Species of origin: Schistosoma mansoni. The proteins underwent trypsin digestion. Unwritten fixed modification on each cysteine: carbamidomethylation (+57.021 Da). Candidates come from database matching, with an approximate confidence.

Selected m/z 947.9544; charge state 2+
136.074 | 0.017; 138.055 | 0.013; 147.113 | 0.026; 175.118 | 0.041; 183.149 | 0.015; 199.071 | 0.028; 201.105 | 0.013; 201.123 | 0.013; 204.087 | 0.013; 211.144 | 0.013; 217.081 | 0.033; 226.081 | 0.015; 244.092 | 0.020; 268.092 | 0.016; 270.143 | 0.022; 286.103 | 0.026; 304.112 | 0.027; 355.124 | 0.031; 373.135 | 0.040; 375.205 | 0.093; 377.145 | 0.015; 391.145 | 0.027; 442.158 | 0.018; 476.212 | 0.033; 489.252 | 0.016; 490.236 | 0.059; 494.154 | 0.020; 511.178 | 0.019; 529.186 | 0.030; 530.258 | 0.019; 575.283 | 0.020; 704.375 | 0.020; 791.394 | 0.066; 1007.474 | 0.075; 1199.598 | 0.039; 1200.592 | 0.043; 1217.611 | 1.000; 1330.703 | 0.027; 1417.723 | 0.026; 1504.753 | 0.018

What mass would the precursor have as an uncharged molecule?
Subtract 1.00728 from the m/z and multiply the result by 2: 1893.894 Da.

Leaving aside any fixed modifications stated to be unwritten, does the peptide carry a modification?
No, none to report.

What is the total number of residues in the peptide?
It has 19 residues.

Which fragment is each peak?
175.118 (y1 +R), 490.236 (y5), 704.375 (y7 +TI), 791.394 (y8 +S), 1007.474 (y10 +SE), 1217.611 (y12 +PL), 1330.703 (y13 +I), 1417.723 (y14 +S), 1504.753 (y15 +S), 391.145 (b4), 1199.598 (y12-18), 1200.592 (y12-17), 244.092 (b3-18), 373.135 (b4-18), 183.149 (internal IP-28), 199.071 (internal SE-18), 201.123 (internal SI), 211.144 (internal IP), 217.081 (internal SE), 286.103 (internal SSE-18), 304.112 (internal SSE)

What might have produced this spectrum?
1) SSSESSIPLSESTIGGSNR	99%

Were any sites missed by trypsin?
Zero.

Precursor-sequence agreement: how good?
That is an error of +1.4 ppm, since the calculated m/z is 947.9531.